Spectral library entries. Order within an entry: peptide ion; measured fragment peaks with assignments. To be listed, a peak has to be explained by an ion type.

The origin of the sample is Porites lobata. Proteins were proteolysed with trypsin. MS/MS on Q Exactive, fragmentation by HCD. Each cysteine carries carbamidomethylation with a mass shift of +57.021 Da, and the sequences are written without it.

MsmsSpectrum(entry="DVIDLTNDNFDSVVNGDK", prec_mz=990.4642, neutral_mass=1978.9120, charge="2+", ms2={
    147.113: (13, "y1"),
    187.108: (72, "a2"),
    201.123: (13, "int(ID-CO)"),
    215.103: (100, "b2"),
    215.139: (5, "int(LT)"),
    229.118: (24, "int(ID)"),
    262.139: (7, "y2"),
    312.155: (6, "int(DLT-H2O)"),
    319.161: (32, "y3"),
    328.186: (23, "b3"),
    330.165: (9, "int(DLT)"),
    331.124: (4, "int(TND)"),
    342.202: (5, "int(IDL)"),
    415.221: (4, "a4"),
    416.178: (12, "y4-NH3"),
    425.204: (5, "b4-H2O"),
    433.204: (63, "y4"),
    443.214: (69, "b4"),
    443.247: (4, "int(IDLT)"),
    515.244: (6, "y5-NH3"),
    528.305: (7, "a5"),
    532.272: (54, "y5"),
    556.297: (14, "b5"),
    631.341: (11, "y6"),
    639.333: (6, "b6-H2O"),
    657.345: (7, "b6"),
    718.372: (31, "y7"),
    833.398: (27, "y8"),
    980.467: (17, "y9"),
    982.455: (4, "b9-H2O"),
    1077.478: (4, "y10-NH3"),
    1094.510: (26, "y10"),
    1209.538: (24, "y11"),
    1305.577: (3, "y12-H2O"),
    1306.556: (10, "y12-NH3"),
    1323.581: (38, "y12"),
    1406.627: (4, "y13-H2O"),
    1407.606: (12, "y13-NH3"),
    1424.628: (58, "y13"),
    1537.712: (9, "y14"),
    1634.742: (3, "y15-H2O"),
    1635.714: (8, "y15-NH3"),
    1652.738: (18, "y15")
})
Probability: 0.99

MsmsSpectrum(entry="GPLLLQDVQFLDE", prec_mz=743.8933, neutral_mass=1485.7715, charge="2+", ms2={
    120.081: (100, "Imm-F"),
    130.050: (11, "y1-H2O"),
    148.060: (41, "y1"),
    155.081: (13, "b2"),
    183.149: (6, "int(PL-CO)"),
    199.181: (4, "int(LL-CO)"),
    201.123: (12, "int(LD-CO)"),
    211.144: (6, "int(PL)"),
    227.175: (4, "int(LL)"),
    228.134: (5, "int(VQ)"),
    229.118: (21, "int(LD)"),
    233.165: (28, "int(FL-CO)"),
    240.171: (5, "a3"),
    242.150: (5, "int(LQ)"),
    244.093: (5, "int(QD)"),
    245.077: (24, "y2-H2O"),
    261.160: (16, "int(FL)"),
    263.087: (99, "y2"),
    268.165: (21, "b3"),
    276.134: (5, "int(QF)"),
    343.161: (9, "int(QDV)"),
    353.255: (16, "a4"),
    376.168: (4, "y3"),
    381.250: (17, "b4"),
    466.339: (12, "a5"),
    471.220: (6, "int(QDVQ)"),
    490.229: (6, "int(DVQF)"),
    494.333: (11, "b5"),
    523.240: (6, "y4"),
    622.392: (7, "b6"),
    737.421: (10, "b7"),
    818.477: (4, "b8-H2O"),
    836.490: (11, "b8"),
    964.545: (17, "b9"),
    1111.615: (11, "b10")
})
Probability: 0.99

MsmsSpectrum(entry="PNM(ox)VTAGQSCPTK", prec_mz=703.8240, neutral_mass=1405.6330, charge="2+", ms2={
    129.102: (21, "y1-H2O"),
    130.086: (8, "y1-NH3"),
    133.043: (6, "Imm-C(cam)"),
    147.113: (21, "y1"),
    184.108: (14, "a2"),
    195.076: (10, "b2-NH3"),
    199.107: (7, "int(PT)"),
    212.103: (69, "b2"),
    248.160: (20, "y2"),
    262.085: (19, "int(NM(ox))"),
    295.140: (14, "b3-CH4SO"),
    327.203: (6, "y3-H2O"),
    342.112: (7, "b3-NH3"),
    345.213: (42, "y3"),
    359.138: (72, "b3"),
    361.155: (8, "int(NM(ox)V)"),
    394.208: (5, "b4-CH4SO"),
    430.211: (11, "a4"),
    441.179: (5, "b4-NH3"),
    458.205: (31, "b4"),
    505.243: (10, "y4"),
    541.245: (5, "b5-H2O"),
    559.250: (6, "b5"),
    592.275: (19, "y5"),
    655.298: (5, "y12 2+"),
    671.824: (23, "precursor-CH4SO 2+"),
    694.818: (9, "precursor-H2O 2+"),
    695.311: (9, "precursor-NH3 2+"),
    777.355: (47, "y7"),
    848.392: (46, "y8"),
    949.440: (100, "y9"),
    1048.509: (46, "y10"),
    1131.545: (13, "y11-CH4SO"),
    1195.544: (20, "y11")
})
Probability: 0.99

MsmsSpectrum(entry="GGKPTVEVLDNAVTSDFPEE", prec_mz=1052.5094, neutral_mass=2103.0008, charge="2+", ms2={
    186.124: (1, "int(GK)"),
    199.108: (11, "int(PT)"),
    201.123: (1, "int(TV)"),
    227.102: (34, "int(PE)"),
    243.145: (2, "b3"),
    245.128: (2, "int(FP)"),
    259.092: (9, "y2-H2O"),
    277.103: (5, "y2"),
    285.156: (1, "int(NAV)"),
    301.114: (1, "int(DNA)"),
    304.114: (3, "int(TSD)"),
    356.145: (7, "y3-H2O"),
    374.155: (100, "y3"),
    400.183: (1, "int(DNAV)"),
    427.219: (3, "int(PTVE)"),
    451.182: (1, "int(TSDF)"),
    521.224: (13, "y4"),
    526.287: (3, "int(PTVEV)"),
    540.314: (5, "b6"),
    591.312: (1, "b12 2+"),
    639.372: (1, "int(PTVEVL)"),
    669.356: (3, "b7"),
    750.413: (1, "b8-H2O"),
    768.424: (5, "b8"),
    792.399: (1, "b16 2+"),
    824.331: (3, "y7"),
    881.509: (4, "b9"),
    996.534: (3, "b10"),
    1110.575: (1, "b11"),
    1181.615: (4, "b12"),
    1263.664: (1, "b13-NH3"),
    1280.684: (7, "b13"),
    1381.734: (2, "b14"),
    1468.761: (2, "b15"),
    1583.789: (5, "b16"),
    1702.862: (1, "a17"),
    1712.847: (2, "b17-H2O"),
    1713.845: (3, "b17-NH3"),
    1730.859: (16, "b17")
})
Probability: 0.99